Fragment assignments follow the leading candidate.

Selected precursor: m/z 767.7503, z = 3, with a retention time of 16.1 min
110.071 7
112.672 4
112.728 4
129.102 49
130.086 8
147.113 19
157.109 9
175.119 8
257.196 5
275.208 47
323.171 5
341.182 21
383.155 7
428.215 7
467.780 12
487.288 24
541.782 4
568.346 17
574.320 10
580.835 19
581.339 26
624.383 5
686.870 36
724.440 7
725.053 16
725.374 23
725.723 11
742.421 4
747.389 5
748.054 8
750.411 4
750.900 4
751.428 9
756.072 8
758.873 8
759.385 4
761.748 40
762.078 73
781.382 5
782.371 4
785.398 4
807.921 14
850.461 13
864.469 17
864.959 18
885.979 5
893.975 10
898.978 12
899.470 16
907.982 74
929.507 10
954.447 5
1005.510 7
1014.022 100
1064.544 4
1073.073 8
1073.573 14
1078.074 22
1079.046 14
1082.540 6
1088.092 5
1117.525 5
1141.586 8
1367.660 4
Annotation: 129.102 [y1-H2O]; 130.086 [y1-NH3]; 147.113 [y1]; 257.196 [y2-H2O]; 275.208 [y2]; 341.182 [internal PDK]; 428.215 [internal SPDK]; 467.780 [b9 2+]; 487.288 [y4]; 574.320 [y5]; 580.835 [b11 2+]; 581.339 [b11 2+ isotope]; 624.383 [b6]; 686.870 [b13 2+]; 750.900 [b14 2+]; 761.748 [p-H2O 3+]; 762.078 [p-NH3 3+]; 807.921 [b15 2+]; 864.469 [b16 2+]; 898.978 [b17-H2O 2+]; 899.470 [b17-NH3 2+]; 907.982 [b17 2+]; 929.507 [y8]; 1005.510 [b19-NH3 2+]; 1014.022 [b19 2+]; 1073.073 [y20 2+]; 1073.573 [y20 2+ isotope]; 1078.074 [b20 2+]; 1141.586 [y10]
Rank 1: RPAVSLPGRPEPDQNISPDKK, probability 99%
Elemental formula: C99H165N31O32; Precursor error: +2.3 ppm; Source protein: TonB C-terminal domain-containing protein (Amuc_1224, B2URG4); Residues: 130-150; Organism: Akkermansia muciniphila; Measured neutral mass: 2300.229 Da; Order not fixed by the main ion series: P2-L6, P7-R9, P10-E11, P12-D13, P18-D19

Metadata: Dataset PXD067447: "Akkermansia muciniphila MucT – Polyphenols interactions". In terms of species, the sample is from Akkermansia muciniphila ATCC BAA-835. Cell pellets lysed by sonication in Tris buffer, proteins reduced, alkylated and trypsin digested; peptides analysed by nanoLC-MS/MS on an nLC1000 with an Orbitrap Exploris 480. Proteins were proteolysed with trypsin. Instrument: Orbitrap Exploris 480, HCD.